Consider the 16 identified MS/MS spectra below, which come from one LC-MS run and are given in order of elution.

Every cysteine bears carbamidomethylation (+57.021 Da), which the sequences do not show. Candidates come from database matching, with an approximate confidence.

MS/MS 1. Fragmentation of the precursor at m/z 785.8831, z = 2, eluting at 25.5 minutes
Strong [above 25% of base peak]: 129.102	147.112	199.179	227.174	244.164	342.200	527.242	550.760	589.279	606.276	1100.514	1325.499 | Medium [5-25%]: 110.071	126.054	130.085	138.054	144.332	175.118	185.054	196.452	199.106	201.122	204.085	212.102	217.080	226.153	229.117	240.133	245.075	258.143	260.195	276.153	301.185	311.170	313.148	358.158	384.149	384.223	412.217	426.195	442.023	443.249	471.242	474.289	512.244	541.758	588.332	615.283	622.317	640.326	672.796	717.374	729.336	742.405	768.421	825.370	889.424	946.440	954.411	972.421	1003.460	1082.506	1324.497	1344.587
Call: LLDEPGGGDKPSEEK
P(correct): 99%
Close rivals: none found
Modifications: none
Organism: Sparus aurata
Observed mass: 1569.752 Da
Peak labels: y1-H2O at 129.102, y1-NH3 at 130.085, y1 at 147.112, a2 at 199.179, internal LD-CO at 201.122, internal PGG at 212.102, internal SE at 217.080, internal KP at 226.153, b2 at 227.174, internal LD at 229.117, internal DE at 245.075, y2-H2O at 258.143, y2 at 276.153, b3 at 342.200, internal LDE at 358.158, internal PGGGD at 384.149, a4 at 443.249, b4 at 471.242, internal PGGGDK at 512.244, y11-H2O 2+ at 541.758, y11 2+ at 550.760, y5 at 589.279, y12-H2O 2+ at 606.276, y12 2+ at 615.283, y13 2+ at 672.796, y6 at 717.374, y14 2+ at 729.336, y8 at 889.424, y9 at 946.440, y10 at 1003.460, y11-H2O at 1082.506, y11 at 1100.514, y13 at 1344.587

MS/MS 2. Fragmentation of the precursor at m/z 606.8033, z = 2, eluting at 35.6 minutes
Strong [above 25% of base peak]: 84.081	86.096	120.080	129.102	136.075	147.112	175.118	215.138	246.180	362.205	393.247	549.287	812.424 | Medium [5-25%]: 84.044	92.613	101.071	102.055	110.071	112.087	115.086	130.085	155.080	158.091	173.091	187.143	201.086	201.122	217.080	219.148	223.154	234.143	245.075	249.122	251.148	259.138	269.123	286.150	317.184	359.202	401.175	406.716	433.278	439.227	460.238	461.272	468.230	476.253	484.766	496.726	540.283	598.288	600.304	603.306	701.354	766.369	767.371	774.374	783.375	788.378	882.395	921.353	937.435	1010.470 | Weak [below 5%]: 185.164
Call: DERPYIYTR
P(correct): 99%
Close rivals: none found
Modifications: none
Organism: Sparus aurata
Observed mass: 1211.592 Da
Peak labels: Imm-E-H2O at 84.044, Imm-L/I at 86.096, Imm-E at 102.055, Imm-R-NH3 at 112.087, Imm-Y at 136.075, y1-NH3 at 158.091, y1 at 175.118, a2 at 217.080, b2 at 245.075, y2-NH3 at 259.138, b3 at 401.175, y6 2+ at 406.716, y3 at 439.227, y7-NH3 2+ at 476.253, y7 2+ at 484.766, y8-H2O 2+ at 540.283, y8 2+ at 549.287, prec-NH3 2+ at 598.288, b6 at 774.374, y6 at 812.424, b7 at 937.435

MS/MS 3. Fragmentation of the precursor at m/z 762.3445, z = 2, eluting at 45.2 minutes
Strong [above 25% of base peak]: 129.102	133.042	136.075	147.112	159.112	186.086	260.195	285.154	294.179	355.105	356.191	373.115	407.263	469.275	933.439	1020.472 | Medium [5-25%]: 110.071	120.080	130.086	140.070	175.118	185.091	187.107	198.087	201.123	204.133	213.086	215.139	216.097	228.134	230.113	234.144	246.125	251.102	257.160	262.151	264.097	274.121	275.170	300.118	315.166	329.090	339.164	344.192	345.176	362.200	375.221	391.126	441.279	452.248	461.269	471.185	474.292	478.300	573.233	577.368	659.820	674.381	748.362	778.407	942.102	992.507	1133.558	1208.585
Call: ETCLSGQNCVDLK
P(correct): 99%
Close rivals: none found
Modifications: only the fixed ones
Organism: Sparus aurata
Observed mass: 1522.674 Da
Peak labels: y1-H2O at 129.102, y1-NH3 at 130.086, Imm-C(cam) at 133.042, y1 at 147.112, b2-H2O at 213.086, y2 at 260.195, b3-H2O at 373.115, y3 at 375.221, b3 at 391.126, y4 at 474.292, b5-H2O at 573.233, y6 at 748.362, y8 at 933.439, y9 at 1020.472, y10 at 1133.558

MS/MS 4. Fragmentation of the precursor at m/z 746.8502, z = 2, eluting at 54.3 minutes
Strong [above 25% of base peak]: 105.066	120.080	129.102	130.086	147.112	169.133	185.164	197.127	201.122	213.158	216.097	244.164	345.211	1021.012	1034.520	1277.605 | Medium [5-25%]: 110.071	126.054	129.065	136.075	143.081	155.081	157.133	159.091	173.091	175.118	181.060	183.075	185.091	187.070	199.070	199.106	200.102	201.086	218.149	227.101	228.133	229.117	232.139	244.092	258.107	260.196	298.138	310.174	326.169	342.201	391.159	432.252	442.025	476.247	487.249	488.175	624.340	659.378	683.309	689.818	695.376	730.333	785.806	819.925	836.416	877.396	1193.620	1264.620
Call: AAEGSSIFDGAPENK
P(correct): 90%
Close rivals: none found
Modifications: none
Organism: Sparus aurata
Observed mass: 1491.686 Da
Peak labels: Imm-F at 120.080, y1-H2O at 129.102, y1-NH3 at 130.086, b2 at 143.081, y1 at 147.112, y4 at 487.249, y7 at 730.333, y8 at 877.396

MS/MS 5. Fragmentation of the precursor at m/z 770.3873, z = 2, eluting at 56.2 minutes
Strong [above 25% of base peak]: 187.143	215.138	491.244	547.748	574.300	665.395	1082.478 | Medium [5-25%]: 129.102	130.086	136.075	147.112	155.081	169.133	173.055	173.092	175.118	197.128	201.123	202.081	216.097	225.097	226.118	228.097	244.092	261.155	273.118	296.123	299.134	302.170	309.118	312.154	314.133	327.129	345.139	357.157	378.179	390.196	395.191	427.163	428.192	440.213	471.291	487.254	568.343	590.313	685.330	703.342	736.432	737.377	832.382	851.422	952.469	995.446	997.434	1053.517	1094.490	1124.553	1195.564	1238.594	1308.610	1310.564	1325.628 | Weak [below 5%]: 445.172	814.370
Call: TLSNATTNFVTENK
P(correct): 99%
Close rivals: none found
Modifications: none
Organism: Sparus aurata
Observed mass: 1538.760 Da
Peak labels: y1-H2O at 129.102, y1-NH3 at 130.086, y1 at 147.112, a2 at 187.143, b2-H2O at 197.128, b2 at 215.138, y2 at 261.155, internal SNA at 273.118, b3 at 302.170, y3 at 390.196, b5 at 487.254, y4 at 491.244, y5 at 590.313, y6 at 737.377, y7 at 851.422, y8 at 952.469, y9 at 1053.517, y10 at 1124.553, y11 at 1238.594, y12-NH3 at 1308.610, y12 at 1325.628
Likely also present: GDATLSYEEPVCAK, 2+, precursor 770.35. Ions: b2 at 173.055, b3 at 244.092, b4 at 345.139, y3 at 378.179, y5 at 574.300, y6 at 703.342, y7 at 832.382, y8 at 995.446, y9 at 1082.478, y10 at 1195.564

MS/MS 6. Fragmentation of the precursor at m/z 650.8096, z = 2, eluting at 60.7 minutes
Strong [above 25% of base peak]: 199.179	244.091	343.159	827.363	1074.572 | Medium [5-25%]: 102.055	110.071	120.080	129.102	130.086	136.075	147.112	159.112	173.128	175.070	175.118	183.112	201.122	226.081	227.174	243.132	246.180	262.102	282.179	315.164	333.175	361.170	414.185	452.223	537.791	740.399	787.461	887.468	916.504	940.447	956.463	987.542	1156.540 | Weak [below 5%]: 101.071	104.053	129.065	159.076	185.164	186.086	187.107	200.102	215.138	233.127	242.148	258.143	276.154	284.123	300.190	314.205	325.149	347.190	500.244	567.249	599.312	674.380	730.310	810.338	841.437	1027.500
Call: SSSVIPYDYNR
P(correct): 99%
Close rivals: none found
Modifications: none
Organism: Sparus aurata
Observed mass: 1299.605 Da
Peak labels: Imm-Y at 136.075, internal SV-CO at 159.112, b2 at 175.070, y1 at 175.118, internal SV at 187.107, b3-H2O at 244.091, b3 at 262.102, internal SVI-H2O at 282.179, internal SVI at 300.190, a4 at 333.175, b4-H2O at 343.159, b4 at 361.170, y6 2+ at 414.185, y3 at 452.223, y4 at 567.249, y5 at 730.310, y6-NH3 at 810.338, y6 at 827.363, y7 at 940.447
Likely also present: LISAEIERIEK, 2+, precursor 650.88. Ions: y1 at 147.112, b2 at 227.174, y2 at 276.154, b3 at 314.205, y5 at 674.380, y6 at 787.461, y7 at 916.504, y8 at 987.542, y9 at 1074.572

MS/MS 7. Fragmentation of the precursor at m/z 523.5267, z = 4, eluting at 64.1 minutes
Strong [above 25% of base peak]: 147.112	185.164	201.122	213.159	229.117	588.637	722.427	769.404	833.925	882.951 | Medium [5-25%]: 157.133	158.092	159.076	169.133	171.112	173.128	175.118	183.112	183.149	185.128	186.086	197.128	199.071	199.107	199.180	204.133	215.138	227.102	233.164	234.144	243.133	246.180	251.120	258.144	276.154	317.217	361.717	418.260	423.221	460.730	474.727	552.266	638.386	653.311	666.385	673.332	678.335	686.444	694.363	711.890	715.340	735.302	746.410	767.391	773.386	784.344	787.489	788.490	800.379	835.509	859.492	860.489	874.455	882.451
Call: VEVPEDELRAHVQNGTLGK
P(correct): 99%
Close rivals: none found
Modifications: none
Organism: Sparus aurata
Observed mass: 2090.078 Da
Peak labels: y1 at 147.112, a2 at 201.122, y2 at 204.133, b2 at 229.117, y3 at 317.217, y4 at 418.260, y16 3+ at 588.637, y13 2+ at 711.890, y14 2+ at 769.404, y15 2+ at 833.925, y16 2+ at 882.451, y16 2+ M+1 at 882.951

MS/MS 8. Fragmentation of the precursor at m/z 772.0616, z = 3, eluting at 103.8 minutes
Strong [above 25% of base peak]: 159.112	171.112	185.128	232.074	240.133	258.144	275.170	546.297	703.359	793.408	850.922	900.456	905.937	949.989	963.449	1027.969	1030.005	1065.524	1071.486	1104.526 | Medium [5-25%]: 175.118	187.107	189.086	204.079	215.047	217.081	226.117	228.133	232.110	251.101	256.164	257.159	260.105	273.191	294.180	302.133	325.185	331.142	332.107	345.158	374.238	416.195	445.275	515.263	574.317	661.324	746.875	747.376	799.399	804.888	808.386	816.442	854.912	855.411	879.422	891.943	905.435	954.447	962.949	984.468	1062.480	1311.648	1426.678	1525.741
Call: ALACVVDIRDEQQIEEAVQK
P(correct): 99%
Close rivals: none found
Modifications: only the fixed ones
Organism: Sparus aurata
Observed mass: 2313.163 Da
Peak labels: b2 at 185.128, internal AC-CO at 204.079, internal VQ at 228.133, internal AC at 232.074, internal CV-CO at 232.110, b3 at 256.164, y2-H2O at 257.159, y2-NH3 at 258.144, internal CV at 260.105, y2 at 275.170, internal ACV at 331.142, internal LAC at 345.158, y3 at 374.238, b4 at 416.195, y4 at 445.275, b5 at 515.263, y5 at 574.317, y6 at 703.359, y13 2+ at 793.408, y7 at 816.442, y14 2+ at 850.922, y15-NH3 2+ at 891.943, y15 2+ at 900.456, y16 2+ at 949.989, y17 2+ at 1030.005, y18 2+ at 1065.524
Likely also present: GLSEDTTDQTLRDAFDGATAAR, 3+, precursor 771.03. Ions: b2 at 171.112, y1 at 175.118, y6 at 546.297, y7 at 661.324, y8 at 808.386, y9 at 879.422

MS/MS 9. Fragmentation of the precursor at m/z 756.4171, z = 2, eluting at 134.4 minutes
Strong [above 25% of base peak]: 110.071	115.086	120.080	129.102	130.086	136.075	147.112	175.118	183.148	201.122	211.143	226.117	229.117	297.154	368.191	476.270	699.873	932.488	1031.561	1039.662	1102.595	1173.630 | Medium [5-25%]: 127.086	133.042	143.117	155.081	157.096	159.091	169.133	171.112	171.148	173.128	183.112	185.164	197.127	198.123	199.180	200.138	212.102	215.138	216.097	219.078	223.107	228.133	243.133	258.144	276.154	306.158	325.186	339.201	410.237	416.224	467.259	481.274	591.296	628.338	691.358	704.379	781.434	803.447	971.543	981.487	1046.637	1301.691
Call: IPQAAVEVIDSIEK
P(correct): 99%
Close rivals: none found
Modifications: none
Organism: Sparus aurata
Observed mass: 1510.820 Da
Peak labels: y1-H2O at 129.102, y1-NH3 at 130.086, y1 at 147.112, a2 at 183.148, b2 at 211.143, y2-H2O at 258.144, y2 at 276.154, internal PQA at 297.154, b3 at 339.201, internal PQAA at 368.191, b4 at 410.237, internal PQAAV at 467.259, y4 at 476.270, b5 at 481.274, y5 at 591.296, y13-NH3 2+ at 691.358, y13 2+ at 699.873, y6 at 704.379, y7 at 803.447, y8 at 932.488, y9 at 1031.561, y10 at 1102.595, y11 at 1173.630, y12 at 1301.691

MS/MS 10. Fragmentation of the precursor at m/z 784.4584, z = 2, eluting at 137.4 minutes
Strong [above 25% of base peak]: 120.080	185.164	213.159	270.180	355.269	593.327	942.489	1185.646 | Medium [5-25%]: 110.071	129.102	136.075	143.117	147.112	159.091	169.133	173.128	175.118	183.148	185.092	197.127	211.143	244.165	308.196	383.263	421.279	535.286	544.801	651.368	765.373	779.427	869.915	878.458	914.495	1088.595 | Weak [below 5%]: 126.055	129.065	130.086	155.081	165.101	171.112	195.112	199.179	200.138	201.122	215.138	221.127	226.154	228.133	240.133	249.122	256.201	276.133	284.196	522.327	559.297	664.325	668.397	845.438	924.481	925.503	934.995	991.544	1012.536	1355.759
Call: VLGIPPILTEQYPK
P(correct): 99%
Close rivals: none found
Modifications: none
Organism: Sparus aurata
Observed mass: 1566.902 Da
Peak labels: y1-H2O at 129.102, y1-NH3 at 130.086, Imm-Y at 136.075, internal LG-CO at 143.117, y1 at 147.112, internal LG at 171.112, internal IP-CO at 183.148, a2 at 185.164, internal PP at 195.112, internal LT-H2O at 197.127, internal IP at 211.143, b2 at 213.159, internal LT at 215.138, y2-H2O at 226.154, y2 at 244.165, b3 at 270.180, internal LGI at 284.196, internal IPP at 308.196, a4 at 355.269, b4 at 383.263, internal IPPI at 421.279, internal PPILT at 522.327, y4 at 535.286, y9 2+ at 544.801, y10 2+ at 593.327, internal PPILTE at 651.368, y5 at 664.325, y6 at 765.373, y7 at 878.458, y8 at 991.544, y9 at 1088.595, y10 at 1185.646, y12 at 1355.759

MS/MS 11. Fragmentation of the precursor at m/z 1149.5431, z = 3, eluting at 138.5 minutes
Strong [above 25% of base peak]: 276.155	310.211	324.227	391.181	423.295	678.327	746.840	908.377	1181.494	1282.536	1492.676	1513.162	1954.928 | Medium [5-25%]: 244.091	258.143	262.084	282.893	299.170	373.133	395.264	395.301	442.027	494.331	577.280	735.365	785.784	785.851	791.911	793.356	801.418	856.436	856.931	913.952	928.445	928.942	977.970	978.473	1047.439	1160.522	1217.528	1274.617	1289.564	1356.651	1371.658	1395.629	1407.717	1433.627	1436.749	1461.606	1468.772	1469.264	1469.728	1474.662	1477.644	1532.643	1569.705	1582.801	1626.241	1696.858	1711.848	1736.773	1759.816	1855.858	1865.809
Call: VPLLASEDMREDLIENEPITCIDDTSVDEK
P(correct): 99%
Close rivals: none found
Modifications: only the fixed ones
Organism: Sparus aurata
Observed mass: 3445.607 Da
Peak labels: internal EN at 244.091, y2-H2O at 258.143, internal TC at 262.084, y2 at 276.155, b3 at 310.211, internal PLL at 324.227, internal ENE at 373.133, y3 at 391.181, internal PLLA at 395.264, a4 at 395.301, b4 at 423.295, b5 at 494.331, y5 at 577.280, y6 at 678.327, b13 2+ at 735.365, y13 2+ at 746.840, b14 2+ at 791.911, y7 at 793.356, b15 2+ at 856.436, b15 2+ M+1 at 856.931, y8 at 908.377, b17 2+ at 977.970, b17 2+ M+1 at 978.473, y10 at 1181.494, y11 at 1282.536, b12 at 1356.651, y12 at 1395.629, y24 2+ at 1433.627, b13 at 1469.728, y13-H2O at 1474.662, y13 at 1492.676, b14 at 1582.801, b15 at 1711.848, b17 at 1954.928

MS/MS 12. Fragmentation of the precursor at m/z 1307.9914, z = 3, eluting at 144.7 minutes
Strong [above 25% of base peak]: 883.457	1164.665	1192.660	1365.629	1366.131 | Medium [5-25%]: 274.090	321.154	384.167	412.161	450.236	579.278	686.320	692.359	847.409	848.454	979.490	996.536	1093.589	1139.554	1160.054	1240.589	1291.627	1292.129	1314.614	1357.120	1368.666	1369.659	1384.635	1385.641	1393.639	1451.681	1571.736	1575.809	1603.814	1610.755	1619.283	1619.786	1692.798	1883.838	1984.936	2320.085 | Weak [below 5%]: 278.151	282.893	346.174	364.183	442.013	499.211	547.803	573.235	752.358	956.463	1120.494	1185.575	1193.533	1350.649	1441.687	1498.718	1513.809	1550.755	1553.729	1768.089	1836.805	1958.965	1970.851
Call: AGRPVSLSDLPVPPGCPPLQGSEGGQQNFMGVLETAMK
P(correct): 90%
Close rivals: none found
Modifications: only the fixed ones
Organism: Sparus aurata
Observed mass: 3920.952 Da
Peak labels: y2 at 278.151, internal PPGC at 412.161, y4 at 450.236, y5 at 579.278, y6 at 692.359, y8 at 848.454, b9 at 883.457, y9 at 979.490, b10 at 996.536, b11 at 1093.589, y22 2+ at 1160.054, a12 at 1164.665, b12 at 1192.660, y11 at 1240.589, y12-H2O at 1350.649, y26-NH3 2+ at 1357.120, y26 2+ at 1365.629, y26 2+ M+1 at 1366.131, y12 at 1368.666, y12 M+1 at 1369.659, y14 at 1553.729, b16 at 1603.814, y15 at 1610.755, y18 at 1883.838

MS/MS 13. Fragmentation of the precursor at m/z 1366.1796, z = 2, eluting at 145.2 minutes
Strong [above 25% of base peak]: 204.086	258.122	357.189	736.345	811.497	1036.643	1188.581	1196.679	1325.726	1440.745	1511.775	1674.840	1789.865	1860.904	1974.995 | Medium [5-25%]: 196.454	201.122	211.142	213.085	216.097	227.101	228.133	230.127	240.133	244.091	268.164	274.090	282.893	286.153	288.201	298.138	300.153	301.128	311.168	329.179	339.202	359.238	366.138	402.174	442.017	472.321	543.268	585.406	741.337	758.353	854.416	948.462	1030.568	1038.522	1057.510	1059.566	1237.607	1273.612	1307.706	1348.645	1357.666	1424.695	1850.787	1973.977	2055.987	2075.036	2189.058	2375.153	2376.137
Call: AWVWNTLADYADECPKPELLAIR
P(correct): 99%
Close rivals: none found
Modifications: only the fixed ones
Organism: Sparus aurata
Observed mass: 2730.345 Da
Peak labels: internal NT at 216.097, internal PE at 227.101, a2 at 230.127, b2 at 258.122, internal WV at 286.153, y2 at 288.201, internal LAD at 300.153, internal WN at 301.128, internal NTL-H2O at 311.168, internal NTL at 329.179, b3 at 357.189, y3 at 359.238, internal WNT at 402.174, y4 at 472.321, b4 at 543.268, y5 at 585.406, b6-NH3 at 741.337, b6 at 758.353, y7 at 811.497, b7-NH3 at 854.416, y9 at 1036.643, b9 at 1057.510, y10 at 1196.679, y21 2+ at 1237.607, y11-H2O at 1307.706, y11 at 1325.726, prec-NH3 2+ at 1357.666, y12 at 1440.745, y13 at 1511.775, y14 at 1674.840, y15 at 1789.865, y16 at 1860.904, y17 at 1973.977, y17 M+1 at 1974.995, y18 at 2075.036, y19 at 2189.058, y20 at 2375.153, y20 M+1 at 2376.137

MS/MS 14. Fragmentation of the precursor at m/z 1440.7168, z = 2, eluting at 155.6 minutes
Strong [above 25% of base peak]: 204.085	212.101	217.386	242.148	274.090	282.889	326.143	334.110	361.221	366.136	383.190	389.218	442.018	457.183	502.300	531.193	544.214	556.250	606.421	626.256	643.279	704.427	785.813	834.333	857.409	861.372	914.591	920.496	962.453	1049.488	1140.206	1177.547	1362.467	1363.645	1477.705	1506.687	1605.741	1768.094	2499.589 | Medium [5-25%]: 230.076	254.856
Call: GLAFIQDPDGYWIEILSPNNMVSITS
P(correct): 90%
Close rivals: none found
Modifications: none
Organism: Sparus aurata
Observed mass: 2879.419 Da
Peak labels: b3 at 242.148, a4 at 361.221, b4 at 389.218, b5 at 502.300, y9 at 962.453, y10 at 1049.488, b11 at 1177.547, b12 at 1363.645, b14 at 1605.741

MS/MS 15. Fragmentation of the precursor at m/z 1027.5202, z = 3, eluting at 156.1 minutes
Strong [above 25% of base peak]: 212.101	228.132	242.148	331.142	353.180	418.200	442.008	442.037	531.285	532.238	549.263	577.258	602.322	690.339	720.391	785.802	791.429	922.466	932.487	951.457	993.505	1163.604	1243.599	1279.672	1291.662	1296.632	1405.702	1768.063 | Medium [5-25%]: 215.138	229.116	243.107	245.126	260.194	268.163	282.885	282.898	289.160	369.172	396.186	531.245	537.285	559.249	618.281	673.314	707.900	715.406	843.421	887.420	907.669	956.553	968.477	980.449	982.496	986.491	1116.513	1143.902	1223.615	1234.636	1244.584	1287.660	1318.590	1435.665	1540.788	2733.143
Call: ADLNYIGLDGTIGCLVNGAGLAMATMDIIK
P(correct): 90%
Close rivals: none found
Modifications: only the fixed ones
Organism: Sparus aurata
Observed mass: 3079.539 Da
Peak labels: internal AGL at 242.148, internal NGA at 243.107, y2 at 260.194, internal IGC at 331.142, b4-H2O at 396.186, a5 at 549.263, b5-H2O at 559.249, b5 at 577.258, y5-NH3 at 602.322, b6-NH3 at 673.314, b6 at 690.339, y6 at 720.391, y7 at 791.429, b8-NH3 at 843.421, y8 at 922.466, y9 at 993.505, b11-NH3 at 1116.513, y11 at 1163.604, y12 at 1234.636, y13 at 1291.662, y14 at 1405.702

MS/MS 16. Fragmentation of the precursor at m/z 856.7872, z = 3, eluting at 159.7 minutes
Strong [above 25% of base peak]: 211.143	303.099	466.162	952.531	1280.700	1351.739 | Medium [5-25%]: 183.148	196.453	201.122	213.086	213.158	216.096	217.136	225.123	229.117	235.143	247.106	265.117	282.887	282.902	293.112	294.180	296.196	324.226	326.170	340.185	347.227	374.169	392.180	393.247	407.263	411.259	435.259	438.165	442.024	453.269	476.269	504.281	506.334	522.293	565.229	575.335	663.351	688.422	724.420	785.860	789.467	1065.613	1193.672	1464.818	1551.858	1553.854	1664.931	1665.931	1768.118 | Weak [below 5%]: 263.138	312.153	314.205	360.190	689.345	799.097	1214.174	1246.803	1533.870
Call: [Acetyl]-MEYVEPILSIASQIYTLVETVK
P(correct): 99%
Close rivals: none found
Modifications: acetylation on the N-terminus
Organism: Sparus aurata
Observed mass: 2567.340 Da
Peak labels: internal PI-CO at 183.148, internal LS at 201.122, internal PI at 211.143, internal LV at 213.158, internal SQ at 216.096, internal VE at 229.117, internal YV-CO at 235.143, internal YT-H2O at 247.106, internal YV at 263.138, internal YT at 265.117, internal EY at 293.112, internal ILS-H2O at 296.196, b2 at 303.099, internal ILS at 314.205, internal PIL at 324.226, internal VEP at 326.170, internal EPI at 340.185, y3 at 347.227, internal EYV-H2O at 374.169, internal EYV at 392.180, internal PILS at 411.259, a3 at 438.165, internal EPIL at 453.269, b3 at 466.162, y4 at 476.269, b4 at 565.229, y5 at 575.335, y6 at 688.422, y7 at 789.467, y21 3+ at 799.097, y8 at 952.531, y9 at 1065.613, y10 at 1193.672, y11 at 1280.700, y12 at 1351.739, y13 at 1464.818, y14 at 1551.858, y15 at 1664.931, y15 M+1 at 1665.931

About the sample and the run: The material is from Sparus aurata. Experimental condition: material: skin mucus; treatment: hypoxia. Digestion enzyme: trypsin. Instrument = Q Exactive.